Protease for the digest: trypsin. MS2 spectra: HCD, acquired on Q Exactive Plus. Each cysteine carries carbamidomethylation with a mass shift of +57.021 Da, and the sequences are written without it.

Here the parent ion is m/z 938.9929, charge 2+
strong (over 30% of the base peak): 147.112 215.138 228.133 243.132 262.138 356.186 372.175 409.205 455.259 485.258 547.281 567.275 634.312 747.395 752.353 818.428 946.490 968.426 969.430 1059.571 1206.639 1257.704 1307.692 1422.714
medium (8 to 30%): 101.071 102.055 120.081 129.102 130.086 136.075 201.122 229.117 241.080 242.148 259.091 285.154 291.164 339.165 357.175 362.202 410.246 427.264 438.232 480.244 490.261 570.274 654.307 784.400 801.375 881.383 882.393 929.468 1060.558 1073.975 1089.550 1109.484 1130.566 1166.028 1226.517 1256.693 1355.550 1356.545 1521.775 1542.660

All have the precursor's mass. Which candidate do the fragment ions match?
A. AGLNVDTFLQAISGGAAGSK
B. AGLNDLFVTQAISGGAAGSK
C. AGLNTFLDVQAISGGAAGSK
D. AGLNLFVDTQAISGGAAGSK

A
Match counts for b and y ions: 18 for A, 13 for B, 13 for C and 13 for D.

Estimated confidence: 0.99
Peak annotations: 1422.714: y_15 | 634.312: y_8 | 818.428: y_10 | 1059.571: y_12 | 946.490: y_11 | 1206.639: y_13 | 1307.692: y_14 | 147.112: y_1 | 747.395: y_9 | 455.259: b_5 | 356.186: b_4 | 228.133: int LN | 547.281: y_7 | 427.264: a_5 | 242.148: b_3 | 929.468: y_11-NH3 | 362.202: y_4 | 291.164: y_3 | 120.081: imm. F | 201.122: int IS | 490.261: y_6 | 130.086: y_1-NH3 | 1521.775: y_16 | 438.232: b_5-NH3 | 654.307: b_7-NH3 | 101.071: a_2 | 285.154: int GLN | 339.165: b_4-NH3 | 801.375: b_8-NH3 | 129.102: y_1-H2O | 1130.566: b_11